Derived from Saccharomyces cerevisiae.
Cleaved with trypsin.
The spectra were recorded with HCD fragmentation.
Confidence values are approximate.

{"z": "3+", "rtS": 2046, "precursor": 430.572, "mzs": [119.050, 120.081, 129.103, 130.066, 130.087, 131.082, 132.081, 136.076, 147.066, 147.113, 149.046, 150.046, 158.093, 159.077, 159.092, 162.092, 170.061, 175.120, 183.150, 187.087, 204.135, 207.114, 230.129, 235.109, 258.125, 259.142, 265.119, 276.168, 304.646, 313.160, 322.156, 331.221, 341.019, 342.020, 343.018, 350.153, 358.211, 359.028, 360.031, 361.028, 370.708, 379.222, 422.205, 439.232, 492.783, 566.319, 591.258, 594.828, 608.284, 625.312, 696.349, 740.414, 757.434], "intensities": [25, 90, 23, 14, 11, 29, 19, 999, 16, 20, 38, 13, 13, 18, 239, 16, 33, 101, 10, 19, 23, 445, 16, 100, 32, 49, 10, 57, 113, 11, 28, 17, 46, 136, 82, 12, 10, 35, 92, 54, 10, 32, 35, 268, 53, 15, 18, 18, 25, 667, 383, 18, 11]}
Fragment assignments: 175.120 (y1), 331.221 (y2), 757.434 (y6), 379.222 (y6++), 492.783 (y9++), 566.319 (y10++), 594.828 (y11++), 159.077 (b2), 158.093 (y1-NH3), 740.414 (y6-NH3), 370.708 (y6-NH3++), 131.082 (a2), 120.081 (imm F)
ID: TGFGGIPITDRR (prob. 90%)
Mods: none
Backbone bonds with an ion: 6 of 11
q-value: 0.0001
Source protein: Cytochrome c oxidase assembly protein COX11, mitochondrial (COX11, P19516)
Taxon: Saccharomyces cerevisiae
Observed mass: 1288.694 Da